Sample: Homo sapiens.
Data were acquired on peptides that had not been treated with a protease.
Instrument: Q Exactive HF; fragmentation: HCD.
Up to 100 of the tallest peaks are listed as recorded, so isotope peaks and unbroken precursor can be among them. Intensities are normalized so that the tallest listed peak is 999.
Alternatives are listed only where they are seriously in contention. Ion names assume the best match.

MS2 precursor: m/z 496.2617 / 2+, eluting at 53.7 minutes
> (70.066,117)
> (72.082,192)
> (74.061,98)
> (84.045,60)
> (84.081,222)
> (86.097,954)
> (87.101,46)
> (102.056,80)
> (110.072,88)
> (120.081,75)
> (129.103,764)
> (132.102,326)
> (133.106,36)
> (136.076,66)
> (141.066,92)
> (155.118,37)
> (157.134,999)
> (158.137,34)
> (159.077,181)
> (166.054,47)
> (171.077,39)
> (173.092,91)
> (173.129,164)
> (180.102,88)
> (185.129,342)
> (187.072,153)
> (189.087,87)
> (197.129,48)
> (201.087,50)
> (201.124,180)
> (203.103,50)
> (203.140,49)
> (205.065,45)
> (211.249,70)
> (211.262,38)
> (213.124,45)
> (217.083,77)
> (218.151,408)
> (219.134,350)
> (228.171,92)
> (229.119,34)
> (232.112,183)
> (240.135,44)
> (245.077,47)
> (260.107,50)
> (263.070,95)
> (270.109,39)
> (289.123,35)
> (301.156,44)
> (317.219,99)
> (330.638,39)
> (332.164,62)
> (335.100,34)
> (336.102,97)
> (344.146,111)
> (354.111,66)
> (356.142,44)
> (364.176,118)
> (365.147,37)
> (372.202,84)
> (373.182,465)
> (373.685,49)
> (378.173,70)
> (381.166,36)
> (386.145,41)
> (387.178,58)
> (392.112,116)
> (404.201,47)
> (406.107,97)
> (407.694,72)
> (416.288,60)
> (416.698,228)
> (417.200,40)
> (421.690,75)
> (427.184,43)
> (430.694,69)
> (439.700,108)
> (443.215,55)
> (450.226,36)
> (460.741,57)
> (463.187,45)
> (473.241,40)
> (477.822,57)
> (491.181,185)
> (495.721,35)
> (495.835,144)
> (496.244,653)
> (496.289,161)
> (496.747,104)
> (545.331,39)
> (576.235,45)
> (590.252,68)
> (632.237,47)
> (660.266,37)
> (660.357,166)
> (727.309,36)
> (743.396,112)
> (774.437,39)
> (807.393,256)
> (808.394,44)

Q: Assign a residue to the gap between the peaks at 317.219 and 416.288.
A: Peak-to-peak difference 99.069; matches valine (V), residue mass 99.068.

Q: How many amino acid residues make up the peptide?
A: 9 residues.

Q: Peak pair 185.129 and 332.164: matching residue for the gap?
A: The difference is 147.035, which corresponds to methionine (M) with oxidation, residue mass 147.035.

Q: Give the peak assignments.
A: y2 at 218.151; y3 at 317.219; y4 at 416.288; y5 at 545.331; y6 at 660.357; y7 at 807.393; y7++ at 404.201; y8++ at 460.741; b2 at 185.129; b3 at 332.164; b5 at 576.235; y2-NH3 at 201.124; y7-CH4SO at 743.396; y7-CH4SO++ at 372.202; a2 at 157.134; internal DEV at 344.146; internal M[Oxidation]DE at 392.112; internal DEVV at 443.215; internal M[Oxidation]DEV at 491.181; imm. V at 72.082; imm. E-H2O at 84.045; imm. K-NH3 at 84.081; imm. L/I at 86.097; imm. E at 102.056; imm. L/I isotope at 87.101; a2 isotope at 158.137; y7 isotope at 808.394

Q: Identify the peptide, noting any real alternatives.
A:
1. ALM[Oxidation]DEVVKA (firm)